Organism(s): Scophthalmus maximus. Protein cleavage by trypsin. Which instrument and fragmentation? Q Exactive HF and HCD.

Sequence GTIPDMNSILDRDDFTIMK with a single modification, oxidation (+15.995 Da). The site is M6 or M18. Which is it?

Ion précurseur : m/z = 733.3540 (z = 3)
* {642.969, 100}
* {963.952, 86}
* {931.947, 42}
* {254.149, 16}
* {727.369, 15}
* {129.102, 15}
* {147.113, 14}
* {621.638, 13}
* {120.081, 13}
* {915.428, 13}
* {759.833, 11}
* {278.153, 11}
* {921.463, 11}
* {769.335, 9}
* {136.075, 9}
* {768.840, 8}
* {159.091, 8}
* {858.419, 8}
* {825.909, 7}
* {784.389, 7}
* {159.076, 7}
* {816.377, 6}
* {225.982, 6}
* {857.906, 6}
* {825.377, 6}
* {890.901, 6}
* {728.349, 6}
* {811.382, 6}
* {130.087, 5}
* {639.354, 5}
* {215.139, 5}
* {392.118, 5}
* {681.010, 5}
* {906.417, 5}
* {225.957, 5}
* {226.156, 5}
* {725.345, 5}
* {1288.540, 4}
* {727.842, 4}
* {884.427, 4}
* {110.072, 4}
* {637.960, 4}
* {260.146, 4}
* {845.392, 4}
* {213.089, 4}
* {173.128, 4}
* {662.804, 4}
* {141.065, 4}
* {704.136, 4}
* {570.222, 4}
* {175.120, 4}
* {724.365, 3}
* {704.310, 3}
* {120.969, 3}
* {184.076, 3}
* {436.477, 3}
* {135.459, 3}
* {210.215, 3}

Looking at y2 at 278.153, y12++ at 727.369 and y13++ at 784.389, the match is with M6, not with M18. The modified residue is M6: GTIPDM[Oxidation]NSILDRDDFTIMK.

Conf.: 99%
What each peak is: 147.113 (y1); 278.153 (y2); 639.354 (y5); 727.369 (y12++); 784.389 (y13++); 857.906 (y14++); 915.428 (y15++); 963.952 (y16++); 642.969 (y16+++); 159.076 (b2); 129.102 (y1-H2O); 130.087 (y1-NH3); 825.909 (y14-CH4SO++); 906.417 (y15-H2O++); 931.947 (y16-CH4SO++); 141.065 (b2-H2O); 254.149 (b3-H2O); 120.081 (imm F)